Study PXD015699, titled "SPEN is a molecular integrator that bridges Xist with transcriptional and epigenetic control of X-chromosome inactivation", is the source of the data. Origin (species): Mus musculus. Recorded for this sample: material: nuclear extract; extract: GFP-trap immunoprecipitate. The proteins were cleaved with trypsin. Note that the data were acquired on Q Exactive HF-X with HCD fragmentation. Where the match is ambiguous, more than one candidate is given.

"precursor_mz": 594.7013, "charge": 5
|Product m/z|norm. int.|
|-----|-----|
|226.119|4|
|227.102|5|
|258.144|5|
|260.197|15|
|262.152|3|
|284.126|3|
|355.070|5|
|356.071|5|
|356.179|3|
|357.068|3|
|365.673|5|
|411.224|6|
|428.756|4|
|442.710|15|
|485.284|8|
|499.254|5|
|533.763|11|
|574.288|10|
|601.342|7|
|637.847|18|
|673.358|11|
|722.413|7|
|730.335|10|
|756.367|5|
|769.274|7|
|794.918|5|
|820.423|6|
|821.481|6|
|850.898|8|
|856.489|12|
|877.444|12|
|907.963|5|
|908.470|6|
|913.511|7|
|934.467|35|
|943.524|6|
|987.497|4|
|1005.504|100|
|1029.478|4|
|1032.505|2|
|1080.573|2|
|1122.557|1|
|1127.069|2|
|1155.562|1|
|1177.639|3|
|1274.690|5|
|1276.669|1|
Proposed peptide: VHGHGGAGGPGLSAPEGWAPPHSPPSVLSTR, 90%
Modified residues: none
Formula: C131H197N41O39
Monoisotopic mass: 2968.4692 Da
Error: +0.3 ppm
Explained intensity: 41%
From protein: Zinc finger protein 513 (Znf513, Q6PD29)
Residues: 493-523
Taxon: Mus musculus
Residues whose order the peaks leave open: V1-G9, P10-G11, S13-A14, P15-E16, G17-W18, P24-R31
Peak assignments:
mz,ion
258.144,int GLS
284.126,int PEG
365.673,b9++
428.756,y8++
442.710,b11++
499.254,b12++
533.763,b13-H2O++
637.847,y12++
673.358,y13++
730.335,b9
794.918,y15++
856.489,y8
907.963,y17++
908.470,y17++ isotope
934.467,y18-H2O++
943.524,y9
1080.573,y10
1155.562,b14
1177.639,y11
1274.690,y12